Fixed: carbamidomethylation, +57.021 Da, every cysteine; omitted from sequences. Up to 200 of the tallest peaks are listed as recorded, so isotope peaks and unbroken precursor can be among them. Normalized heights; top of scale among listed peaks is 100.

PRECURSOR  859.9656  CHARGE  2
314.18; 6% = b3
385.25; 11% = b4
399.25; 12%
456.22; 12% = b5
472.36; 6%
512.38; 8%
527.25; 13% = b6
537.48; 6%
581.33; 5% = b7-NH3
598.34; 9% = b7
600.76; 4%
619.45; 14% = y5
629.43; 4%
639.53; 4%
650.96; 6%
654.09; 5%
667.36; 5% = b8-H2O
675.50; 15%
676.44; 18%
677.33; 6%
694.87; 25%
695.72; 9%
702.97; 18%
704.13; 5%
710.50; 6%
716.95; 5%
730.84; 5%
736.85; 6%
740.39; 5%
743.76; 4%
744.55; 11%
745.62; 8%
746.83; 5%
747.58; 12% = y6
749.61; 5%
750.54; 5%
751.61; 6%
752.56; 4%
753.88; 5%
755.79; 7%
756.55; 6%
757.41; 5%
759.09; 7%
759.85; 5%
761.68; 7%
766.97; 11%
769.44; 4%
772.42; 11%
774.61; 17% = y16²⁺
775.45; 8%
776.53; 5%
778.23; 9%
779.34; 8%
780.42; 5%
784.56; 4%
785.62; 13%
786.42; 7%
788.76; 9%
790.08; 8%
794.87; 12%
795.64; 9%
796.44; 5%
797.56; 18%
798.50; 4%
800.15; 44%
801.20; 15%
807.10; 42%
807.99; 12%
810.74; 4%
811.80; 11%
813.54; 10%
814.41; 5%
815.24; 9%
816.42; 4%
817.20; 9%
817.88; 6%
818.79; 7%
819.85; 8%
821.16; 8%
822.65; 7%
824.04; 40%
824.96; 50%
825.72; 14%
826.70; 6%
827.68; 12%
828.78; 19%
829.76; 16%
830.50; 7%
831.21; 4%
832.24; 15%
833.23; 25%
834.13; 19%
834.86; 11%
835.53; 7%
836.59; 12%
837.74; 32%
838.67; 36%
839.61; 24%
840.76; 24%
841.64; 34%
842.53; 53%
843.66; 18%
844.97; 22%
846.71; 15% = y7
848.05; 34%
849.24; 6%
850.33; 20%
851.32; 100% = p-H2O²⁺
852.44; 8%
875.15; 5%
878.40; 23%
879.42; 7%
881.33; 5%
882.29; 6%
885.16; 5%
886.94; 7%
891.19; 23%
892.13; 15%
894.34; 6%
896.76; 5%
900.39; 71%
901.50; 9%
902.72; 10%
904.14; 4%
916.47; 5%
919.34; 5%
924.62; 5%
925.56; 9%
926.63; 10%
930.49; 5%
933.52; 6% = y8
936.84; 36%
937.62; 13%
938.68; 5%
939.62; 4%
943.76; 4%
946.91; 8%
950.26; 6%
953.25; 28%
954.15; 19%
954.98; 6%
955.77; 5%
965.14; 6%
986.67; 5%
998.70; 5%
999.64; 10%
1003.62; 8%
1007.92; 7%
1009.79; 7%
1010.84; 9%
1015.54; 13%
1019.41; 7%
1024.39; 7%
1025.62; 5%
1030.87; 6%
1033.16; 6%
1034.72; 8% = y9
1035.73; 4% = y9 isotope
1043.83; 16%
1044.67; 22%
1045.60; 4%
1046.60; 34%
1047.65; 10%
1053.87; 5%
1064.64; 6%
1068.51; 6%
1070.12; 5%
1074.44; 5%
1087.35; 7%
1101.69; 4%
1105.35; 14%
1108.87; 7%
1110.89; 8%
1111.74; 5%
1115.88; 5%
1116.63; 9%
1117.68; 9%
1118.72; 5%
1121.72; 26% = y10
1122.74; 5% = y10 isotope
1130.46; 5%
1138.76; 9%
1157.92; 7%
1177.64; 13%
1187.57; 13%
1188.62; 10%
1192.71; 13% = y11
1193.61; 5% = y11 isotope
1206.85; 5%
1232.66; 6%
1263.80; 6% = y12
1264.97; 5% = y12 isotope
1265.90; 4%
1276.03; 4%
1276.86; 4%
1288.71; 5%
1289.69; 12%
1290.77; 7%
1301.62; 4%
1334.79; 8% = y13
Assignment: [Carbamyl]-QAAAAAASTSVKPIFSR
Match confidence: good
Could also be: -
Modifications: carbamylation on the N-terminus
Bonds covered: 11 of 16
Neutral mass: 1717.917 Da
Order not fixed by the main ion series: P13-R17

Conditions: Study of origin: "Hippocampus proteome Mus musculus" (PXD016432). The sample material stems from Mus musculus. Proteolytic enzyme: trypsin. Acquisition details: instrument Orbitrap Fusion ETD, fragmentation CID. The fragment scans are low resolution (about ±0.5 m/z).